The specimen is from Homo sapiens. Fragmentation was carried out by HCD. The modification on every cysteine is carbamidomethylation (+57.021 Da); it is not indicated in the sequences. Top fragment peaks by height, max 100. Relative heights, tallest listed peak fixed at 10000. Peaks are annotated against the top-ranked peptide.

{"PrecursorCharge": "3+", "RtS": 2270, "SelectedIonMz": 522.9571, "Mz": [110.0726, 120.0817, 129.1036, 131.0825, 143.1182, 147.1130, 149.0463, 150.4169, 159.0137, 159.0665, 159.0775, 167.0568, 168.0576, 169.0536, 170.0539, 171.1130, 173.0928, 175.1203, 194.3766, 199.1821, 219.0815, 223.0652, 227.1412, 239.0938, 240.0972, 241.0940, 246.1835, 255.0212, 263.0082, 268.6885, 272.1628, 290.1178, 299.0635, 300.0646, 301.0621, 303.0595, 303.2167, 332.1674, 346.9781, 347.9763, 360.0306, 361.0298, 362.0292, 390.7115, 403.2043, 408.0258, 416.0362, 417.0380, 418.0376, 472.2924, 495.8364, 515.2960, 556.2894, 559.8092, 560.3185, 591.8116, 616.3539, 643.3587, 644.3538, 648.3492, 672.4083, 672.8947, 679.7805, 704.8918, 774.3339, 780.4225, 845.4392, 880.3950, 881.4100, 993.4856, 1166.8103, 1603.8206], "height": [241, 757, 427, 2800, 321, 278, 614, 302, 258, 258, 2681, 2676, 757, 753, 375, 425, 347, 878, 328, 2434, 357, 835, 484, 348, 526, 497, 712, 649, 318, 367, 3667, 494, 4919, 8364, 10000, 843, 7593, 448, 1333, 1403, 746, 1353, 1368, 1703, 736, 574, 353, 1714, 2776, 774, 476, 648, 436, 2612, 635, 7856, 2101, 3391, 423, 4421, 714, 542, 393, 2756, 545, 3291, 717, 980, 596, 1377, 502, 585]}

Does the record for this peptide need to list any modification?
Modified: yes (oxidation on M6).

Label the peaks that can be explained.
y1	175.1203
y2	303.2167
y4	515.2960
y6	643.3587
y7	780.4225
y7(2+)	390.7115
y10(2+)	556.2894
y11(2+)	591.8116
y12(2+)	648.3492
y13(2+)	704.8918
b2	159.0775
b3	272.1628
y11-CH4SO(2+)	559.8092
y12-CH4SO(2+)	616.3539
y13-CH4SO(2+)	672.8947
a2	131.0825
AM[Oxidation]A internal	290.1178
IAM[Oxidation] internal	332.1674
IAM[Oxidation]A internal	403.2043
H immonium	110.0726

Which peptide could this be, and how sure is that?
1. SALIAM[Oxidation]AIHGAPDKR (almost certain, 99%)

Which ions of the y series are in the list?
y1, y2, y4, y6, y7, y10, y11, y12 and y13.

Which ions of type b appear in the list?
b2 and b3.

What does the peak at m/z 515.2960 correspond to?
Peak m/z 515.2960 -> y4: the last 4 residues (PDKR), charge 1+.